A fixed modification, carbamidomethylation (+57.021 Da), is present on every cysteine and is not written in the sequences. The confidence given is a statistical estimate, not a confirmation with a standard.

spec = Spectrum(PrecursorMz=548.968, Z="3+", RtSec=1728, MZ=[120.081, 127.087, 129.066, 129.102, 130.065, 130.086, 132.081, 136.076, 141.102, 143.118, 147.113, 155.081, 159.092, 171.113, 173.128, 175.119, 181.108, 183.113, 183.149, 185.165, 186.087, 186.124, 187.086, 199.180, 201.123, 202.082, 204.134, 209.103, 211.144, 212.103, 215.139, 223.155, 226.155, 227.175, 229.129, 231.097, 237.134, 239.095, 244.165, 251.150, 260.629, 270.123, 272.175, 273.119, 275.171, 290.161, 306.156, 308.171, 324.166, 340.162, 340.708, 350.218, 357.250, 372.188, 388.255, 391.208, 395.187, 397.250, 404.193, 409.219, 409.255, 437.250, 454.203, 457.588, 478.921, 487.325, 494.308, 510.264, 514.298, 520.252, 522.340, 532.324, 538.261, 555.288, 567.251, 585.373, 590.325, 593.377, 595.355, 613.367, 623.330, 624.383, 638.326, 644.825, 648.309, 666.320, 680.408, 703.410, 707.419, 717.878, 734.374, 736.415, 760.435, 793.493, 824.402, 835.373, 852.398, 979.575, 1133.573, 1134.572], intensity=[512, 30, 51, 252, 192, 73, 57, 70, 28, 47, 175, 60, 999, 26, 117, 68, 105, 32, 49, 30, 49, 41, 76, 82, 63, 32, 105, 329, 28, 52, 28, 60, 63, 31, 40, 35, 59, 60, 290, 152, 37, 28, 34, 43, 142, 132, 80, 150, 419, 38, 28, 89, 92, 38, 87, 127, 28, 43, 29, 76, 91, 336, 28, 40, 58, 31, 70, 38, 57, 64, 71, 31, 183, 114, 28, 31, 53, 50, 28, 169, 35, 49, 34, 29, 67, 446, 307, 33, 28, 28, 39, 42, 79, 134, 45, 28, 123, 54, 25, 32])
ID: HAVTEQWLSVHLPK
Confidence: 99%
Elemental formula: C76H117N21O20
Matched intensity: 65%
Cleavages seen: 12 of 13
Protein match: tRNA pseudouridine synthase D (truD, B6EKL4)
Observed mass: 1643.882 Da
Ion assignments: 129.102 -> y1-H2O, 130.086 -> y1-NH3, 143.118 -> internal AV-CO, 147.113 -> y1, 159.092 -> Imm-W, 171.113 -> internal AV, 173.128 -> internal VT-CO, 181.108 -> a2, 183.113 -> internal VT-H2O, 183.149 -> internal LP-CO, 201.123 -> internal VT, 209.103 -> b2, 211.144 -> internal LP, 223.155 -> internal HL-CO, 226.155 -> y2-H2O, 231.097 -> internal TE, 237.134 -> internal VH, 244.165 -> y2, 251.150 -> internal HL, 260.629 -> b5-H2O^2, 290.161 -> b3-H2O, 306.156 -> internal SVH-H2O, 308.171 -> b3, 324.166 -> internal SVH, 340.708 -> y6^2, 350.218 -> internal VHL, 357.250 -> y3, 391.208 -> b4-H2O, 397.250 -> y7^2, 409.219 -> b4, 437.250 -> internal LSVH, 494.308 -> y4, 510.264 -> a5, 520.252 -> b5-H2O, 538.261 -> b5, 593.377 -> y5, 638.326 -> a6, 644.825 -> b11^2, 648.309 -> b6-H2O, 666.320 -> b6, 680.408 -> y6, 793.493 -> y7, 824.402 -> a7, 835.373 -> b7-NH3, 852.398 -> b7, 979.575 -> y8, 1133.573 -> b10-H2O, 1134.572 -> b10-H2O isotope

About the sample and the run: Sample source (organism): Aliivibrio salmonicida LFI1238. The study tests whether the fish pathogen Aliivibrio salmonicida LFI1238 can degrade and use chitin despite gene decay in its chitinolytic pathway. Proteomics was done on cultures grown on beta-chitin as the sole carbon source, split into supernatant, cell pellet and substrate-bound fractions, to detect the chitinase and lytic polysaccharide monooxygenases. Cultures in minimal medium with 1% beta-chitin harvested at mid-exponential phase; supernatant, pellet and chitin-bound fractions; BugBuster lysis, TCA precipitation, short SDS-gel cleanup, in-gel trypsin digestion, C18 ZipTip; label-free LC-MS/MS on Q Exactive. Conditions of this sample: strain: LFI1238; medium: minimal medium with 1% beta-chitin as sole carbon source; time: mid-exponential phase. The protein sample was treated with trypsin for digestion. Data were collected with HCD fragmentation on Q Exactive.